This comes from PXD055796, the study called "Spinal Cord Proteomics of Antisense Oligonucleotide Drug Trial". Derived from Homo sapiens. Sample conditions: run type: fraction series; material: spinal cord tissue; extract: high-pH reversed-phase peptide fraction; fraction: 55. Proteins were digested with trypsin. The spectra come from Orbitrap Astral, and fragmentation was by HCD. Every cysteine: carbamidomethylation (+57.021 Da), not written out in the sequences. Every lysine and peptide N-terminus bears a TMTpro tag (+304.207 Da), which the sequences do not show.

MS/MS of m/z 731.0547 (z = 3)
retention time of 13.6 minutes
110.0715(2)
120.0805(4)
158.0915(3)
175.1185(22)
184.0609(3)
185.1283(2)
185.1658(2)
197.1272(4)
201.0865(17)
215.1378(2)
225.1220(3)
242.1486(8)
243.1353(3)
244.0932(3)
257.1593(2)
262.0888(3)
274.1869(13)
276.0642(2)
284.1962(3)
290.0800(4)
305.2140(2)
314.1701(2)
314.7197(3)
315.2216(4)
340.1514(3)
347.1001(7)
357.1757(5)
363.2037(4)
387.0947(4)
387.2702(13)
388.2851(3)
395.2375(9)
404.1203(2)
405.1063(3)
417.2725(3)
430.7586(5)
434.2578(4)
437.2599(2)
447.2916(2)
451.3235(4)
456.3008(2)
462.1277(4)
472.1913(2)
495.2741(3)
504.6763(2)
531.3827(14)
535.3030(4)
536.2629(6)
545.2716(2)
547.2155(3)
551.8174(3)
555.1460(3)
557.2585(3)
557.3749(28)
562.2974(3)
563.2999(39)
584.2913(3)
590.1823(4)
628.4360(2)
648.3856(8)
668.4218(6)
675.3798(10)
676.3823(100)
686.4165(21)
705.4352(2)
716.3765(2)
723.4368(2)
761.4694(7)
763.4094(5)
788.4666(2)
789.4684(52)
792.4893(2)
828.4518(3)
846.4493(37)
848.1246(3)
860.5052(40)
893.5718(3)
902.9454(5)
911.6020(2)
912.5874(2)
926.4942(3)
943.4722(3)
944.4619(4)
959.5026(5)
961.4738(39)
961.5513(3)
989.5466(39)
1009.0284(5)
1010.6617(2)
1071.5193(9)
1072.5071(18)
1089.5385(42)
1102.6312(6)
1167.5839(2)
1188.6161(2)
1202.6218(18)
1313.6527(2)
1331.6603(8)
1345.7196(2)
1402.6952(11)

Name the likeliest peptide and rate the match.
EELIAELQDCEGLIVR (99%)

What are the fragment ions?
158.0915 [y1-NH3], 175.1185 [y1], 185.1283 [internal IA], 201.0865 [internal AE], 215.1378 [internal EL-CO], 225.1220 [internal EL-H2O], 242.1486 [internal LQ], 243.1353 [internal EL], 244.0932 [internal QD], 257.1593 [y2-NH3], 274.1869 [y2], 276.0642 [internal DC], 284.1962 [internal GLI], 290.0800 [internal CE], 305.2140 [tag ion], 314.1701 [internal IAE], 347.1001 [internal CEG], 357.1757 [internal LQD], 387.0947 [internal DCE-H2O], 387.2702 [y3], 404.1203 [internal QDC], 405.1063 [internal DCE], 434.2578 [b1], 462.1277 [internal DCEG], 535.3030 [a2], 536.2629 [y9-H2O(2+)], 545.2716 [y9(2+)], 557.3749 [y5], 563.2999 [b2], 648.3856 [a3], 676.3823 [b3], 686.4165 [y6], 761.4694 [a4], 789.4684 [b4], 846.4493 [y7], 860.5052 [b5], 943.4722 [y8-H2O], 961.4738 [y8], 961.5513 [a6], 989.5466 [b6], 1071.5193 [y9-H2O], 1072.5071 [y9-NH3], 1089.5385 [y9], 1102.6312 [b7], 1202.6218 [y10], 1313.6527 [y11-H2O], 1331.6603 [y11], 1345.7196 [b9], 1402.6952 [y12]